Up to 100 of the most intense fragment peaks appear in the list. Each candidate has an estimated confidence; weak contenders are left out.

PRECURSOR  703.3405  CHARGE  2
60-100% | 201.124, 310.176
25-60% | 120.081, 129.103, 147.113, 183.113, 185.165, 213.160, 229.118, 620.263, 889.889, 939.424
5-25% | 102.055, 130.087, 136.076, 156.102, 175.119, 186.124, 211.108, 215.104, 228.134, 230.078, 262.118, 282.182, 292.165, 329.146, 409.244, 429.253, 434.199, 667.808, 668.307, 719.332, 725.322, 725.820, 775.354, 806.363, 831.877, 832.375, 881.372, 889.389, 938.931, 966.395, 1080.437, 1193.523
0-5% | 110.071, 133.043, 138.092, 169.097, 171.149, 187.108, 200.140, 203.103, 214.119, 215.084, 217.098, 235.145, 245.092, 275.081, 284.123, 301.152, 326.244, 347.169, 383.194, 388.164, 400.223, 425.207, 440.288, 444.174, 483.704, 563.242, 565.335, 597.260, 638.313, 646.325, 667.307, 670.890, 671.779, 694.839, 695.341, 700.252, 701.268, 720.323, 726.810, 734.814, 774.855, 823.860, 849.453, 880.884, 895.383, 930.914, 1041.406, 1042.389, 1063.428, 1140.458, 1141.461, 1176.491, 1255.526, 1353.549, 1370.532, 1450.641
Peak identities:
- y1 +R, 175.12
- y3 +GD, 347.17
- y4 +S, 434.20
- y5 +E, 563.24
- y6 +G, 620.26
- y7 +V, 719.33
- y8 +S, 806.36
- y9 +C[+57.0215], 966.40
- y9++, 483.70
- y10 +N, 1080.44
- y11 +L, 1193.52
- y11++, 597.26
- b2 +LV, 213.16
- b3 +L, 326.24
- b4 +N, 440.29
- y11-NH3, 1176.49
- a2, 185.17
- int LNC[+57.0215], 388.16
- imm E, 102.06
- imm C(cam), 133.04
Sequence: LVLNC[+57.0215]SVGESGDR
P(correct): 99%
PTMs: carbamidomethylation on C5
Calculated monoisotopic mass: 1404.6667 Da
Explained intensity: 24%
Cleavages seen: 10 of 12
Protein's organism: Ectocarpus siliculosus

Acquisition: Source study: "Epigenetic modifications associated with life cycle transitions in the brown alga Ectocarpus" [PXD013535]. This one is from Ectocarpus siliculosus. Sample conditions: strain: Ec32; material: histones from isolated nuclei; extract: acid-extracted histones, SDS-PAGE gel band, protease digest. Enzyme used for proteolysis: trypsin. For these measurements the instrument was Q Exactive HF-X and fragmentation was done by HCD.